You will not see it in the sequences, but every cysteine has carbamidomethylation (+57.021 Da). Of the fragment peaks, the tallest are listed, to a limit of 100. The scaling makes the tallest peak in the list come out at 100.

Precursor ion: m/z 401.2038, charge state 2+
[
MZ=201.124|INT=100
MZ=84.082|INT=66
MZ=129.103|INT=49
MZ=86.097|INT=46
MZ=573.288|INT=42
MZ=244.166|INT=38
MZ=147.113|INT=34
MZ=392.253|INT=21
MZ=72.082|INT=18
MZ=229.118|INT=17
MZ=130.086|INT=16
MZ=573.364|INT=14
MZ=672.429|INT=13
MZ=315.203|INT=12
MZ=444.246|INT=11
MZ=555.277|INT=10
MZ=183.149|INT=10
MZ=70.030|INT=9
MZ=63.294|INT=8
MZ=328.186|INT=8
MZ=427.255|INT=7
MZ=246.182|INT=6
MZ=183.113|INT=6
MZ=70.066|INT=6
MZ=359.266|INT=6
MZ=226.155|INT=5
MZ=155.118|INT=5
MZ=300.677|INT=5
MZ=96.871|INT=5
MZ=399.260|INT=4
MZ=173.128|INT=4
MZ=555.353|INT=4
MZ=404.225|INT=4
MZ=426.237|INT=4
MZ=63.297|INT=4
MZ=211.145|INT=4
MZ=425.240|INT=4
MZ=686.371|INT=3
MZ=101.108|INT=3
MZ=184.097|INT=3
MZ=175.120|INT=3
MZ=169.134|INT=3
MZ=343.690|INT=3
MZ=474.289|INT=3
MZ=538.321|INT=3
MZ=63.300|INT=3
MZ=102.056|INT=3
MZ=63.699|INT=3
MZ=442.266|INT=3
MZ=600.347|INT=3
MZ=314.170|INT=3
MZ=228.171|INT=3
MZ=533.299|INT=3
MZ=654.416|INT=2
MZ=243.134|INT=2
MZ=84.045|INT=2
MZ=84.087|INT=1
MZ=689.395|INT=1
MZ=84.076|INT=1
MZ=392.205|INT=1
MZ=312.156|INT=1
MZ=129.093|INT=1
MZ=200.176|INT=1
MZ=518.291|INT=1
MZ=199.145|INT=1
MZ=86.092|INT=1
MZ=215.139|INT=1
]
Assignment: N[Deamidated]LEEAPK (confidence 99%)
Modified residues: deamidation on N1; Chemical formula: C34H56N8O14; Calculated mass: 800.3916 Da; Mass error: +1.8 ppm; Bond coverage: 6 of 6; Measured neutral mass: 800.393 Da; Order not fixed by the main ion series: none
Peak assignments: 70.066 -> P immonium; 84.045 -> E-H2O immonium; 84.082 -> K-NH3 immonium; 86.097 -> L/I immonium; 101.108 -> K immonium; 102.056 -> E immonium; 129.103 -> y1-H2O; 130.086 -> y1-NH3; 147.113 -> y1; 201.124 -> a2; 215.139 -> int(LE-CO); 226.155 -> y2-H2O; 229.118 -> b2; 243.134 -> int(LE); 244.166 -> y2; 315.203 -> y3; 343.690 -> y6++; 426.237 -> y4-H2O; 444.246 -> y4; 555.277 -> y5-H2O; 573.288 -> y5; 686.371 -> y6

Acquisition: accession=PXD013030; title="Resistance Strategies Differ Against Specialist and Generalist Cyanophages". Conditions of this sample: organism: Synechococcus; treatment: cyanophage infection. For digestion, trypsin was used. Fragmentation was carried out by HCD, with Q Exactive as the instrument.